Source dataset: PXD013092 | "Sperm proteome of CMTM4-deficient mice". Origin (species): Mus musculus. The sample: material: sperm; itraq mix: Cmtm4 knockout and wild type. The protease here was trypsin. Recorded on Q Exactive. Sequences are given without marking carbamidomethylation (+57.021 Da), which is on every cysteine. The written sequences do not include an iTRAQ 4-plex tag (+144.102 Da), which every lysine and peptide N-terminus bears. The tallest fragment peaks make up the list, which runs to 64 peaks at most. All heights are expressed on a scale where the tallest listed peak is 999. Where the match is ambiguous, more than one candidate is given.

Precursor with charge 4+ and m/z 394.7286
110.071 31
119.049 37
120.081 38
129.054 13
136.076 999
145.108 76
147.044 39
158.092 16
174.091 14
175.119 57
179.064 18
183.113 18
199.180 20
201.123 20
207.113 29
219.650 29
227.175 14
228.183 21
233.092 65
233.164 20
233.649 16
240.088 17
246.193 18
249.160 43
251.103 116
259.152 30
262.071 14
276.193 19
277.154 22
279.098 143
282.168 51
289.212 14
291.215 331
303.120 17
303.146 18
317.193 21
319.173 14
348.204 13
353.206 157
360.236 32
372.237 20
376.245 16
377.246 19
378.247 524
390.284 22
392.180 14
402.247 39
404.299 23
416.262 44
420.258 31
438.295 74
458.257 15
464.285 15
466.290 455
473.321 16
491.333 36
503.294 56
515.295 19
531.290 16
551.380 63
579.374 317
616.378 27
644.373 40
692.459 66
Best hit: HALIIYDDLSK, probability 99%
PTMs: only the fixed ones | Matched intensity: 79% | Backbone bonds with an ion: 8 of 10 | Measured neutral mass: 1574.885 Da | Residues the ladder does not order: Y6-D8
Ion assignments:
* 110.071 = imm H
* 136.076 = imm Y
* 145.108 = whole tag
* 183.113 = internal LS-18
* 199.180 = internal LI-28
* 201.123 = internal LS
* 227.175 = internal LI
* 233.649 = b3(2+)
* 249.160 = internal IY-28
* 251.103 = internal YD-28
* 277.154 = internal IY
* 279.098 = internal YD
* 282.168 = b1
* 291.215 = y1
* 353.206 = b2
* 360.236 = y2-18
* 378.247 = y2
* 392.180 = internal IYD
* 438.295 = a3
* 466.290 = b3
* 473.321 = y3-18
* 491.333 = y3
* 551.380 = a4
* 579.374 = b4
* 692.459 = b5